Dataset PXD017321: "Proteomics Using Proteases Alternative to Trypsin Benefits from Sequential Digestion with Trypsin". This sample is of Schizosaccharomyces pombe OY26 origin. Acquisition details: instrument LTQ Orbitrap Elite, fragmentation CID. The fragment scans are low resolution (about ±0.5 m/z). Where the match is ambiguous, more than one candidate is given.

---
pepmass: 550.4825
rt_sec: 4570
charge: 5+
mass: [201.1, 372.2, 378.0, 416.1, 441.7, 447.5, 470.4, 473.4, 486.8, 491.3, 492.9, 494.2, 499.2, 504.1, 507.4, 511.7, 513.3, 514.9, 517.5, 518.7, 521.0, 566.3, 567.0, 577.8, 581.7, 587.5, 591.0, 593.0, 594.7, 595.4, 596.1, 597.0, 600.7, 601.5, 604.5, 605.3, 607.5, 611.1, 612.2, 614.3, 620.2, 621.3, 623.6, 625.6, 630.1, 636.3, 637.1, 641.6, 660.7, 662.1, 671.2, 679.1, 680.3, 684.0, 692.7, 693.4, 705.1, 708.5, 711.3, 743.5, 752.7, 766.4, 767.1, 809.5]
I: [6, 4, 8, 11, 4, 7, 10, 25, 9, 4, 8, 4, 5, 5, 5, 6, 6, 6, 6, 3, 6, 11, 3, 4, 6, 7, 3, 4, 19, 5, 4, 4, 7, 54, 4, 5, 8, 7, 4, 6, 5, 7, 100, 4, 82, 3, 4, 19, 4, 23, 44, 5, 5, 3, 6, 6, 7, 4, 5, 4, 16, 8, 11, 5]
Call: DAGLTGRKIIVDTYGGWGAHGGGAFSGK
Confidence: good, 90%
Molecular formula: C122H186N36O37; Error: -0.7 ppm; Intensity explained: 34%; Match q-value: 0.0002; Protein's organism: Schizosaccharomyces pombe; Precursor neutral mass: 2747.376 Da
Fragment annotation: 566.3 [y6] | 473.4 [y11 2+] | 594.7 [y13 2+] | 623.6 [y14 2+] | 416.1 [y14 3+] | 470.4 [y15 3+] | 752.7 [b14 2+] | 671.2 [b7 or b13 2+]